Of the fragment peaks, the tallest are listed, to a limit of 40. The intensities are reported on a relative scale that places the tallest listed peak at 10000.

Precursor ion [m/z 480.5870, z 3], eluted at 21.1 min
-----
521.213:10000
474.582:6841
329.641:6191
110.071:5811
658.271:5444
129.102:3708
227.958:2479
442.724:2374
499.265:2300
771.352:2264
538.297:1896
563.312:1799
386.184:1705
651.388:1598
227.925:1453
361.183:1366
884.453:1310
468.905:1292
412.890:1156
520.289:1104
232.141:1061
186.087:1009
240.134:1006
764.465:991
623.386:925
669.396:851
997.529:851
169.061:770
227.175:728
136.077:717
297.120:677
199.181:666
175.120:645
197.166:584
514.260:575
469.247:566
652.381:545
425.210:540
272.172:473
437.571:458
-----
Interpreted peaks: imm(H) at 110.071; b2-H2O at 169.061; y1 at 175.120; internal GQ at 186.087; internal LL-CO at 199.181; internal LL at 227.175; y2 at 232.141; b3-H2O at 297.120; y5^2 at 329.641; y3 at 361.183; y6^2 at 386.184; b4-H2O at 425.210; y11^3 at 437.571; y7^2 at 442.724; parent-H2O^3 at 474.582; y8^2 at 499.265; y4 at 521.213; b5-H2O at 538.297; y9^2 at 563.312; b6-H2O at 651.388; y5 at 658.271; b6 at 669.396; b7-H2O at 764.465; y6 at 771.352; y7 at 884.453; y8 at 997.529
Peptide call: EGQKLLLHC[Carbamidomethyl]EGR (confidence 99%)
Modified residues: carbamidomethylation on C9; Monoisotopic mass: 1438.7351 Da; Mass error: +2.8 ppm; Matched intensity: 78%; Backbone bonds with an ion: 10 of 11; Precursor neutral mass: 1438.739 Da

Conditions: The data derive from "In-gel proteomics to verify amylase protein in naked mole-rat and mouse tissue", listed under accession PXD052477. Species in the dataset: Mus musculus and Heterocephalus glaber. Enzyme: trypsin. Spectra were recorded on Orbitrap Exploris 480 using HCD fragmentation.